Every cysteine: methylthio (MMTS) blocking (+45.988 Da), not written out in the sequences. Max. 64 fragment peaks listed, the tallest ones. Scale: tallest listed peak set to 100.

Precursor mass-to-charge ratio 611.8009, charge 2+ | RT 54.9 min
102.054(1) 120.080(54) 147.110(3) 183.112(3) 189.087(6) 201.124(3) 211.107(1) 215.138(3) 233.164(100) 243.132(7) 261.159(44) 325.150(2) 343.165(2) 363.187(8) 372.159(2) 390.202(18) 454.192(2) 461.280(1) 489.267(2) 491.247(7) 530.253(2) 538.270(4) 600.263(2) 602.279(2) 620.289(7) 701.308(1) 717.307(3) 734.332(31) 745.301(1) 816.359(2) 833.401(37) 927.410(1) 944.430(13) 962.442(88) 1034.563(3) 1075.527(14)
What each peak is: y1 147.110, y3 363.187, y4 491.247, y5 620.289, y6 734.332, y7 833.401, y8 962.442, y9 1075.527, y9²⁺ 538.270, b2 261.159, b3 390.202, b4 489.267, y5-H2O 602.279, y6-NH3 717.307, b8-NH3 944.430, a2 233.164, LE-CO internal 215.138, LE internal 243.132, E immonium 102.054, F immonium 120.080
What it could be: {"FLEVNEQTDK": 0.99}
Mods: none | Molecular formula: C53H83N13O20 | Theoretical neutral mass: 1221.5877 Da | Error: -0.4 ppm | Intensity explained: 93% | Cleavages seen: 8 of 9 | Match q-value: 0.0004 | Order taken from the database: T8-D9

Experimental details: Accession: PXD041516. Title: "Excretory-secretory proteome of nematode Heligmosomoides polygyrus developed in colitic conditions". Source organism: Heligmosomoides polygyrus bakeri. Sample details: material: excretory-secretory products; time: L4 stage (6 days post infection). Digest: trypsin. For these measurements the instrument was LTQ Orbitrap Elite.